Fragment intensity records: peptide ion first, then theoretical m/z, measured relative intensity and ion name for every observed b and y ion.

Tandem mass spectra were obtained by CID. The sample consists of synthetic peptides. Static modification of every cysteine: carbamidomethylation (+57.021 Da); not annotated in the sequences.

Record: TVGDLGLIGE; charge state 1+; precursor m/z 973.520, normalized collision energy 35
    373.17 | 2.3 [b4+]
    486.26 | 2.3 [b5+]
    488.27 | 4.7 [y5+]
    543.28 | 3.5 [b6+]
    601.36 | 5.8 [y6+]
    656.36 | 36.0 [b7+]
    716.38 | 4.7 [y7+]
    769.45 | 100.0 [b8+]
    773.40 | 24.4 [y8+]
    826.47 | 19.8 [b9+]
    872.47 | 5.8 [y9+]

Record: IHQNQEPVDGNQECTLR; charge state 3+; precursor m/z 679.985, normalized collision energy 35
    251.15 | 4.0 [b2+]
    288.20 | 6.0 [y2+]
    311.16 | 1.0 [b5++]
    375.68 | 4.0 [b6++]
    379.21 | 4.0 [b3+]
    389.25 | 8.0 [y3+]
    403.69 | 4.0 [y6++]
    424.21 | 17.0 [b7++]
    460.72 | 6.0 [y7++]
    473.74 | 13.0 [b8++]
    489.23 | 9.0 [y8++]
    493.25 | 4.0 [b4+]
    531.25 | 16.0 [b9++]
    546.74 | 18.0 [y9++]
    549.28 | 32.0 [y4+]
    559.76 | 4.0 [b10++]
    616.79 | 13.0 [b11++]
    621.31 | 20.0 [b5+]
    644.80 | 100.0 [y11++]
    709.32 | 6.0 [y12++]
    745.34 | 21.0 [b13++]
    750.35 | 70.0 [b6+]
    773.35 | 2.0 [y13++]
    806.38 | 12.0 [y6+]
    825.35 | 10.0 [b14++]
    847.41 | 1.0 [b7+]
    875.88 | 6.0 [b15++]
    894.40 | 2.0 [y15++]
    920.43 | 8.0 [y7+]
    932.42 | 12.0 [b16++]
    946.47 | 19.0 [b8+]
    962.93 | 2.0 [y16++]
    977.45 | 14.0 [y8+]
    1061.50 | 10.0 [b9+]
    1092.47 | 23.0 [y9+]
    1118.52 | 3.0 [b10+]
    1191.54 | 1.0 [y10+]
    1232.57 | 2.0 [b11+]
    1288.59 | 5.0 [y11+]

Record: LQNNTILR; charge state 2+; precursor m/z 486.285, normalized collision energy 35
    175.12 | 6.0 [y1+]
    242.15 | 36.0 [b2+]
    251.67 | 4.0 [y4++]
    288.20 | 11.0 [y2+]
    356.19 | 5.0 [b3+]
    365.71 | 1.0 [y6++]
    401.29 | 15.0 [y3+]
    429.74 | 36.0 [y7++]
    470.24 | 8.0 [b4+]
    502.33 | 8.0 [y4+]
    571.28 | 3.0 [b5+]
    616.38 | 10.0 [y5+]
    684.37 | 2.0 [b6+]
    730.42 | 100.0 [y6+]
    797.45 | 3.0 [b7+]
    858.48 | 3.0 [y7+]

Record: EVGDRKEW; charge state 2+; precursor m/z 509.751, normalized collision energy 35
    205.10 | 42.8 [y1+]
    309.67 | 57.1 [y4++]
    395.70 | 57.1 [y6++]
    407.71 | 71.4 [b7++]
    445.23 | 100.0 [y7++]
    618.34 | 57.1 [y4+]
    685.36 | 28.6 [b6+]
    790.38 | 85.7 [y6+]
    814.41 | 57.1 [b7+]

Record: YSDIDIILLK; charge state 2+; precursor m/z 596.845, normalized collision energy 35
    251.10 | 23.0 [b2+]
    260.20 | 6.0 [y2+]
    366.13 | 19.0 [b3+]
    373.28 | 15.0 [y3+]
    479.21 | 15.0 [b4+]
    486.36 | 16.0 [y4+]
    515.31 | 1.0 [y9++]
    707.32 | 7.0 [b6+]
    714.48 | 61.0 [y6+]
    820.41 | 9.0 [b7+]
    827.56 | 23.0 [y7+]
    933.49 | 6.0 [b8+]
    942.59 | 100.0 [y8+]
    1029.62 | 27.0 [y9+]
    1046.58 | 9.0 [b9+]

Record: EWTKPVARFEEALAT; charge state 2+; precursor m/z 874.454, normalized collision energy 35
    316.13 | 1.0 [b2+]
    417.18 | 3.0 [b3+]
    622.82 | 1.0 [b10++]
    633.31 | 2.0 [y6+]
    642.32 | 1.0 [b5+]
    666.37 | 3.0 [y12++]
    687.35 | 6.0 [b11++]
    716.89 | 3.0 [y13++]
    722.86 | 23.0 [b12++]
    741.39 | 3.0 [b6+]
    779.41 | 66.0 [b13++]
    809.93 | 3.0 [y14++]
    812.43 | 3.0 [b7+]
    814.93 | 100.0 [b14++]
    936.48 | 3.0 [y8+]
    968.53 | 2.0 [b8+]
    1007.52 | 4.0 [y9+]
    1115.60 | 1.0 [b9+]
    1203.64 | 50.0 [y11+]
    1244.64 | 4.0 [b10+]
    1331.73 | 3.0 [y12+]
    1373.68 | 2.0 [b11+]
    1432.78 | 2.0 [y13+]
    1444.72 | 3.0 [b12+]
    1557.81 | 2.0 [b13+]

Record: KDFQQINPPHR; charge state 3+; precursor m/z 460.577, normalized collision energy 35
    175.12 | 3.0 [y1+]
    205.12 | 2.0 [y3++]
    244.13 | 3.0 [b2+]
    253.65 | 35.0 [y4++]
    260.13 | 2.0 [b4++]
    310.67 | 16.0 [y5++]
    312.18 | 2.0 [y2+]
    324.16 | 16.0 [b5++]
    367.21 | 27.0 [y6++]
    380.70 | 11.0 [b6++]
    391.20 | 4.0 [b3+]
    409.23 | 22.0 [y3+]
    431.24 | 3.0 [y7++]
    437.72 | 17.0 [b7++]
    486.25 | 2.0 [b8++]
    506.28 | 100.0 [y4+]
    519.26 | 8.0 [b4+]
    568.80 | 2.0 [y9++]
    603.31 | 5.0 [b10++]
    620.33 | 52.0 [y5+]
    626.32 | 21.0 [y10++]
    647.31 | 49.0 [b5+]
    733.41 | 2.0 [y6+]
    760.40 | 16.0 [b6+]
    874.44 | 12.0 [b7+]

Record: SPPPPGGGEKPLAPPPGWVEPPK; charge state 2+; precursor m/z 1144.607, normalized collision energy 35
    341.22 | 4.0 [y3+]
    569.33 | 1.0 [y5+]
    755.41 | 1.0 [y6+]
    776.36 | 2.0 [b9+]
    849.96 | 1.0 [y16++]
    878.48 | 1.0 [y17++]
    904.45 | 6.0 [b10+]
    909.48 | 2.0 [y8+]
    955.51 | 4.0 [y19++]
    974.50 | 2.0 [b20++]
    1001.51 | 18.0 [b11+]
    1004.04 | 4.0 [y20++]
    1006.54 | 3.0 [y9+]
    1052.56 | 100.0 [y21++]
    1071.55 | 2.0 [b22++]
    1101.09 | 5.0 [y22++]
    1103.59 | 43.0 [y10+]
    1114.59 | 3.0 [b12+]
    1174.63 | 5.0 [y11+]
    1185.63 | 20.0 [b13+]
    1282.68 | 2.0 [b14+]
    1287.71 | 1.0 [y12+]
    1384.76 | 10.0 [y13+]
    1512.86 | 4.0 [y14+]
    1641.90 | 1.0 [y15+]
    1698.92 | 1.0 [y16+]
    1812.96 | 1.0 [y18+]
    1818.95 | 4.0 [b19+]
    1910.02 | 2.0 [y19+]
    1948.00 | 10.0 [b20+]

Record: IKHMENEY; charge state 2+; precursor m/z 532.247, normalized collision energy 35
    182.08 | 14.0 [y1+]
    242.19 | 12.0 [b2+]
    311.12 | 3.0 [y2+]
    377.19 | 2.0 [b6++]
    379.25 | 6.0 [b3+]
    411.66 | 2.0 [y6++]
    425.17 | 17.0 [y3+]
    441.71 | 100.0 [b7++]
    475.71 | 8.0 [y7++]
    510.29 | 22.0 [b4+]
    554.21 | 7.0 [y4+]
    639.33 | 18.0 [b5+]
    685.25 | 10.0 [y5+]
    753.37 | 12.0 [b6+]
    822.31 | 39.0 [y6+]
    882.41 | 22.0 [b7+]
    950.40 | 4.0 [y7+]

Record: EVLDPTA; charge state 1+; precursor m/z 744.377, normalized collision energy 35
    229.12 | 7.0 [b2+]
    288.16 | 100.0 [y3+]
    403.18 | 39.0 [y4+]
    457.23 | 45.0 [b4+]
    516.27 | 21.0 [y5+]
    554.28 | 7.0 [b5+]
    655.33 | 30.0 [b6+]

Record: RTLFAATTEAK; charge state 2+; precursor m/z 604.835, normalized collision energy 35
    218.15 | 21.0 [y2+]
    258.16 | 2.0 [b2+]
    295.18 | 1.0 [b5++]
    330.70 | 5.0 [b6++]
    347.19 | 4.0 [y3+]
    371.24 | 4.0 [b3+]
    381.22 | 2.0 [b7++]
    419.72 | 2.0 [y8++]
    431.74 | 2.0 [b8++]
    448.24 | 8.0 [y4+]
    476.26 | 2.0 [y9++]
    496.26 | 3.0 [b9++]
    518.31 | 8.0 [b4+]
    526.78 | 1.0 [y10++]
    531.78 | 4.0 [b10++]
    549.29 | 8.0 [y5+]
    589.35 | 15.0 [b5+]
    620.33 | 5.0 [y6+]
    660.38 | 21.0 [b6+]
    691.36 | 5.0 [y7+]
    761.43 | 20.0 [b7+]
    838.43 | 5.0 [y8+]
    862.48 | 13.0 [b8+]
    951.51 | 3.0 [y9+]
    991.52 | 100.0 [b9+]
    1052.56 | 9.0 [y10+]
    1062.56 | 46.0 [b10+]

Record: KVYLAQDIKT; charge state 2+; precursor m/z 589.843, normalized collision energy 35
    228.17 | 6.0 [b2+]
    248.16 | 9.0 [y2+]
    361.24 | 34.0 [y3+]
    391.23 | 5.0 [b3+]
    409.72 | 5.0 [b7++]
    466.27 | 2.0 [b8++]
    476.27 | 11.0 [y4+]
    504.32 | 17.0 [b4+]
    525.80 | 8.0 [y9++]
    530.31 | 33.0 [b9++]
    575.36 | 23.0 [b5+]
    604.33 | 6.0 [y5+]
    675.37 | 16.0 [y6+]
    703.41 | 11.0 [b6+]
    788.45 | 13.0 [y7+]
    818.44 | 100.0 [b7+]
    931.52 | 81.0 [b8+]
    951.51 | 39.0 [y8+]
    1050.58 | 31.0 [y9+]
    1059.62 | 6.0 [b9+]

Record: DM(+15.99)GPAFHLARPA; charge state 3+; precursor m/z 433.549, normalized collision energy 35
    187.11 | 2.0 [y2+]
    263.07 | 12.0 [b2+]
    264.17 | 2.0 [y5++]
    320.09 | 2.0 [b3+]
    332.70 | 3.0 [y6++]
    343.21 | 1.0 [y3+]
    386.66 | 3.0 [b7++]
    406.23 | 38.0 [y7++]
    414.25 | 4.0 [y4+]
    417.14 | 1.0 [b4+]
    441.75 | 2.0 [y8++]
    490.28 | 13.0 [y9++]
    518.79 | 100.0 [y10++]
    527.33 | 5.0 [y5+]
    664.39 | 2.0 [y6+]

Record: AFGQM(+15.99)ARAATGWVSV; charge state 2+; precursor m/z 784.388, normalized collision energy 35
    304.19 | 6.0 [y3+]
    404.19 | 1.0 [b4+]
    490.27 | 3.0 [y4+]
    511.25 | 3.0 [b10++]
    539.76 | 2.0 [b11++]
    547.29 | 4.0 [y5+]
    551.23 | 2.0 [b5+]
    582.80 | 2.0 [y11++]
    622.27 | 2.0 [b6+]
    632.80 | 36.0 [b12++]
    646.82 | 9.0 [y12++]
    648.34 | 11.0 [y6+]
    675.34 | 6.0 [y13++]
    682.33 | 100.0 [b13++]
    719.37 | 3.0 [y7+]
    725.85 | 29.0 [b14++]
    748.87 | 2.0 [y14++]
    849.40 | 7.0 [b8+]
    920.44 | 24.0 [b9+]
    946.51 | 4.0 [y9+]
    1017.55 | 3.0 [y10+]
    1021.49 | 24.0 [b10+]
    1078.51 | 11.0 [b11+]
    1164.58 | 3.0 [y11+]
    1264.59 | 26.0 [b12+]
    1363.66 | 4.0 [b13+]